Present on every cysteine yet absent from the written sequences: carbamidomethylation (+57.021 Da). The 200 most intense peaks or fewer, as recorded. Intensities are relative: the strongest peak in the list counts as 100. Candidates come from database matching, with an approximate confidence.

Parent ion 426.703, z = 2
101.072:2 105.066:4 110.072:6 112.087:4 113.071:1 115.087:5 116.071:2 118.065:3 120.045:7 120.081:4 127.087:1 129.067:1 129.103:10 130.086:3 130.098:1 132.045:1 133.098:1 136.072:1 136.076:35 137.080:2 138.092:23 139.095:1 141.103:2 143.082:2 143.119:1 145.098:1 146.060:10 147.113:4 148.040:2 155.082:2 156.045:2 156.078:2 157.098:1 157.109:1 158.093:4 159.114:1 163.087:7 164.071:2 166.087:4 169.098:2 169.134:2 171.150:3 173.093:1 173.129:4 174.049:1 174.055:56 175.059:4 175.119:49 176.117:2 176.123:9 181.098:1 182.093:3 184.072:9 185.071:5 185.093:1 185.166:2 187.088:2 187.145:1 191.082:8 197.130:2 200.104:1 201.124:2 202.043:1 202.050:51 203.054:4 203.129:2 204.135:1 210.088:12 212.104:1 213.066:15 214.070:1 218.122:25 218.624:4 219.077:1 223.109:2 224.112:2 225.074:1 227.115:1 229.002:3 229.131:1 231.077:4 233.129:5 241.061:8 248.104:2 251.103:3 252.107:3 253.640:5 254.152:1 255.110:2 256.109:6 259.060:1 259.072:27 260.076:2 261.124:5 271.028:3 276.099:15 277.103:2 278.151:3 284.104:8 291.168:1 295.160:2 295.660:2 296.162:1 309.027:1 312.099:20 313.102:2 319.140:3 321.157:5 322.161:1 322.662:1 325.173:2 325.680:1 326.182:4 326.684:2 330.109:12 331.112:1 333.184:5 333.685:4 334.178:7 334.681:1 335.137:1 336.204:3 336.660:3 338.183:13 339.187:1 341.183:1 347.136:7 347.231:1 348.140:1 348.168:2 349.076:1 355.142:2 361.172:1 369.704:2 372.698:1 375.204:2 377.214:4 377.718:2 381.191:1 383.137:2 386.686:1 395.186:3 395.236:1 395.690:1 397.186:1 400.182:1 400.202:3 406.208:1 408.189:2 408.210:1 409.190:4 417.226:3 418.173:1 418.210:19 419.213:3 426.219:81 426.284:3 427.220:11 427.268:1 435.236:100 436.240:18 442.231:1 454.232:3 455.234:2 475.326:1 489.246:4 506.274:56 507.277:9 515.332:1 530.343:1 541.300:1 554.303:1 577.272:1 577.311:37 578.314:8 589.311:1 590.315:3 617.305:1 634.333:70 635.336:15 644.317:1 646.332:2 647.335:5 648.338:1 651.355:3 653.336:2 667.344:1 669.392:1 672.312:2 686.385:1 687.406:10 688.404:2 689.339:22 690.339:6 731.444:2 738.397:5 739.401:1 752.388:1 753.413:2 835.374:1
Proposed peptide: W(diox)GAAPYR
ID confidence: 90%
Also possible: nothing close
Bond coverage: 6 of 6; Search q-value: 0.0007; Source protein: N-acetylmuramoyl-L-alanine amidase (Pglyrp2, Q8VCS0); Position in protein: 368-374; Taxon: Mus musculus
Fragment ions: 101.072: GA-CO internal, 112.087: immonium R-NH3, 115.087: AA-CO internal, 129.067: GA internal, 136.076: immonium Y, 137.080: immonium Y isotope, 141.103: AP-CO internal, 143.082: AA internal, 157.109: y1-H2O, 158.093: y1-NH3, 169.098: AP internal, 175.119: y1, 176.123: y1 isotope, 191.082: a1, 200.104: GAA internal, 233.129: PY-CO internal, 248.104: a2, 253.640: y4++, 261.124: PY internal, 276.099: b2, 277.103: b2 isotope, 319.140: a3, 321.157: y2-NH3, 322.161: y2-NH3 isotope, 338.183: y2, 339.187: y2 isotope, 347.136: b3, 348.140: b3 isotope, 417.226: y3-H2O, 418.173: b4, 418.210: y3-NH3, 419.213: y3-NH3 isotope, 435.236: y3, 436.240: y3 isotope, 489.246: y4-NH3, 506.274: y4, 507.277: y4 isotope, 577.311: y5, 578.314: y5 isotope, 617.305: y6-NH3, 634.333: y6, 635.336: y6 isotope

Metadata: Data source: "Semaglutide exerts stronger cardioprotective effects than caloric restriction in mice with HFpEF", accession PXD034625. Sample: Mus musculus. Aged female mice were fed a high-fat diet with angiotensin II infusion to model HFpEF, then treated with semaglutide, vehicle or pair feeding, and compared with chow controls. Left ventricle and plasma proteomes were measured. Experimental condition: material: blood plasma. The digestion used trypsin. Fragmentation: HCD.